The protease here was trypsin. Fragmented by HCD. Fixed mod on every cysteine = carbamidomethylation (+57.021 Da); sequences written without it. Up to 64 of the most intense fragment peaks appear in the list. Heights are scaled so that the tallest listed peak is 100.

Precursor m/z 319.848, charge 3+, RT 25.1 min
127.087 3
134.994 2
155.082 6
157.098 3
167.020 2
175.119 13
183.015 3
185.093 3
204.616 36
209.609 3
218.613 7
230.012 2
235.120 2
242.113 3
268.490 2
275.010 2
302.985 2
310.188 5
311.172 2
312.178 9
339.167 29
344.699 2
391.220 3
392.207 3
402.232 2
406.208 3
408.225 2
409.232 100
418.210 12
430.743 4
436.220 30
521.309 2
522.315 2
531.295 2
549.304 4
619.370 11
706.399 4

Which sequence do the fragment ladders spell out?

Precursor m/z 319.848, charge 3+, neutral mass 956.522 Da.

y ladder, starting at 19.018 for water plus a proton, read from the C-terminus:
y1 175.119: +156.101 = R
y2 312.178: +137.059 = H
y3 409.232: +97.054 = P
y4 522.315: +113.083 = L/I
y5 619.370: +97.055 = P
y6 706.399: +87.029 = S
The last y ion falls 251.13 short of MH+, which corresponds to a gap of unknown composition

b series from the N-terminal end, starting value H+ (1.007):
b2 155.082: +154.075 = tentatively G + P, order unknown
b4 339.167: +184.085 = tentatively P + S, order unknown
b5 436.220: +97.053 = P
b6 549.304: +113.084 = L/I
Final b -> MH+ less water: 390.21 = a gap of unknown composition

Given the precursor mass, the b ion at 155.082 and the y ion at 706.399 break bonds that are 97.06 apart: P

The steps fix [154.075 Da]PSPLPHR, where a mass stands for residues that they leave open. L is written for L/I.

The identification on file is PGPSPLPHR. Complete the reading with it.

PG weighs 154.074, for the gap of 154.075.
Its calculated mass is 956.519 Da, and the precursor gives 956.522.

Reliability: 0.99
Fragment assignments: y1 = 175.12, y2 = 312.18, y3 = 409.23, y4 = 522.32, y5 = 619.37, y5++ = 310.19, y6 = 706.40, y7++ = 402.23, y7+++ = 268.49, y8++ = 430.74, b2 = 155.08, b4 = 339.17, b5 = 436.22, b6 = 549.30, y3-H2O = 391.22, y6-H2O++ = 344.70, b5-H2O = 418.21, b6-H2O = 531.30, a2 = 127.09, a4 = 311.17, a5 = 408.23, a6 = 521.31, int. PS-CO = 157.10, int. PS = 185.09, int. PH = 235.12, int. GPS = 242.11